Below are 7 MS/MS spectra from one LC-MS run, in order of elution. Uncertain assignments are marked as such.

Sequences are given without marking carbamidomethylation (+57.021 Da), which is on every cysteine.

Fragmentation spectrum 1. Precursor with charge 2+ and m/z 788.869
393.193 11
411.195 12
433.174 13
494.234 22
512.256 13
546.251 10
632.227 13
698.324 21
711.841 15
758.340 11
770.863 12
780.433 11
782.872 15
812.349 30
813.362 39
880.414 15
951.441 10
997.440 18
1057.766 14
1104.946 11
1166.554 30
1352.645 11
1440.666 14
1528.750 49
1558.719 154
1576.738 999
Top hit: YGEYLEGIGGAEYR
Match confidence: low, 60%
Competing matches: something else - low, 40%
Identified fragments: 951.441: y9; 812.349: b7; 698.324: y13-H2O^2+; 1576.738: precursor

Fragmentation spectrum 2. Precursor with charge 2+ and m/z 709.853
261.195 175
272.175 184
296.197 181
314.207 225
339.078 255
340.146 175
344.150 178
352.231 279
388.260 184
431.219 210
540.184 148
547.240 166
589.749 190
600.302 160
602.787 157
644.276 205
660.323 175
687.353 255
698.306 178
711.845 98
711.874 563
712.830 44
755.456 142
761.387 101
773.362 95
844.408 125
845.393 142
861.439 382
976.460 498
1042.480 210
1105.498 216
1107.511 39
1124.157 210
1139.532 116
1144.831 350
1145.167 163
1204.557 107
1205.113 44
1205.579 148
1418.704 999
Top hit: ITVEDTNEEQLK
Match confidence: high, 99%
Competing matches: -
Identified fragments: 388.260: y3; 861.439: y7; 431.219: y7^2+; 976.460: y8; 1105.498: y9; 1204.557: y10; 602.787: y10^2+; 314.207: b3; 773.362: b7; 844.408: y7-NH3; 296.197: b3-H2O; 1418.704: precursor

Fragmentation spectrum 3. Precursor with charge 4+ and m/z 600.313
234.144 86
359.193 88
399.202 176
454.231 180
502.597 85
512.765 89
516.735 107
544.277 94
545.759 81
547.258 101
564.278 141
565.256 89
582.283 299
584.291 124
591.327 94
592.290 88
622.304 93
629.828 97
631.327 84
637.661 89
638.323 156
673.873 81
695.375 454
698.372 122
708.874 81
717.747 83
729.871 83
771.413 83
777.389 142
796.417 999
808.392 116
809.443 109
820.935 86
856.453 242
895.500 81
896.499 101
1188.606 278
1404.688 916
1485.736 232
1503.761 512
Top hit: WKGVERPYTASEVVTLQGSYK
Match confidence: fairly high, 90%
Competing matches: -
Identified fragments: 454.231: y4; 582.283: y5; 695.375: y6; 796.417: y7; 895.500: y8; 1188.606: b10; 638.323: b11^2+; 1404.688: b12; 1503.761: b13; 564.278: y5-H2O; 565.256: y5-NH3; 1485.736: b13-H2O

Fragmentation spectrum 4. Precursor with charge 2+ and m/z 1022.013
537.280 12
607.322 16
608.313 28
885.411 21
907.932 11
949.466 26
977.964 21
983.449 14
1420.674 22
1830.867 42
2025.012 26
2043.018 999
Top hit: VIQHEYDHIEGVLFTDK
Match confidence: fairly high, 90%
Competing matches: -
Identified fragments: 1830.867: y15; 607.322: b5; 885.411: b7; 1420.674: b12; 2043.018: precursor

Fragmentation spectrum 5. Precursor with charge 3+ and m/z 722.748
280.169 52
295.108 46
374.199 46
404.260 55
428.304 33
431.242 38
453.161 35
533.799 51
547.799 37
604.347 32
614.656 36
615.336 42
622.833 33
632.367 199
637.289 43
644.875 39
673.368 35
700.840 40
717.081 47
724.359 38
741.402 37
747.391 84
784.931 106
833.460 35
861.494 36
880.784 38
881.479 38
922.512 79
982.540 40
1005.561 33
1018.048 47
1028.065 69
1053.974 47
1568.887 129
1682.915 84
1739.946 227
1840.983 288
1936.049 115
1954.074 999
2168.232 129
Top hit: IVLTGNPVRQDLIDIDTKR
Match confidence: fairly high, 90%
Competing matches: -
Identified fragments: 404.260: y3; 632.367: y5; 747.391: y6; 374.199: y6^2+; 1568.887: y13; 784.931: y13^2+; 1682.915: y14; 1739.946: y15; 1840.983: y16; 1954.074: y17; 615.336: y5-NH3; 833.460: y14-NH3^2+; 1936.049: y17-H2O; 644.875: b12-H2O^2+; 717.081: precursor-NH3^3+

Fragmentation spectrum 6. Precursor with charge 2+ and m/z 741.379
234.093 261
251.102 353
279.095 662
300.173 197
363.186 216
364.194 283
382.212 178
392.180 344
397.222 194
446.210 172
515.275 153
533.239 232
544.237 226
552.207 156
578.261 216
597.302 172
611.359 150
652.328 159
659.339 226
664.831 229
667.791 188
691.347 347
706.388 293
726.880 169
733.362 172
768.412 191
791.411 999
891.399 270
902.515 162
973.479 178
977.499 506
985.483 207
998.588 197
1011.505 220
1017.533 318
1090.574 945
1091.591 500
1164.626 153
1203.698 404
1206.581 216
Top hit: DYIIWSVEESLK
Match confidence: fairly high, 90%
Competing matches: -
Identified fragments: 791.411: y7; 977.499: y8; 1090.574: y9; 279.095: b2; 392.180: b3; 691.347: b5; 251.102: a2

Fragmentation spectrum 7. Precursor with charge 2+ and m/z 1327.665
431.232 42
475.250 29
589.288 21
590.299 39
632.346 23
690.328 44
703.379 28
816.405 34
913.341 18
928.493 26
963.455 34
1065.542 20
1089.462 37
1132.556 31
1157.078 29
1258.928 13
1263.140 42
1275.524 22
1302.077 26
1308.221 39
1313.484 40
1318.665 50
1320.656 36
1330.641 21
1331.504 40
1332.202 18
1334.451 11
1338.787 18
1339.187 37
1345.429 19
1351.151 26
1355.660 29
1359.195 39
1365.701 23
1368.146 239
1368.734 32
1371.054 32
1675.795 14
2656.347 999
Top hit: QQGYLNYLQGIMLSQTNINQAEK
Match confidence: low, 60%
Competing matches: something else - low, 40%
Identified fragments: 475.250: y4; 589.288: y5; 1132.556: y10; 590.299: b5; 963.455: b8-NH3; 1318.665: precursor-H2O^2+

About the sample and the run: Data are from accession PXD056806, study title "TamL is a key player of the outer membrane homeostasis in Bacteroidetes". The sample material stems from Flavobacterium johnsoniae. The study asks what the TamA-like lipoprotein TamL does in the Bacteroidota Flavobacterium johnsoniae, using an IPTG-controlled TamL depletion strain. Cells were grown with IPTG (TamL expressed) or without it (TamL depleted), and outer membrane fractions and outer membrane vesicles were compared by label-free proteomics, with lipidomics and pull-downs as further analyses. Sample conditions: medium: CYE medium. Protein cleavage by trypsin. Measured on timsTOF Pro.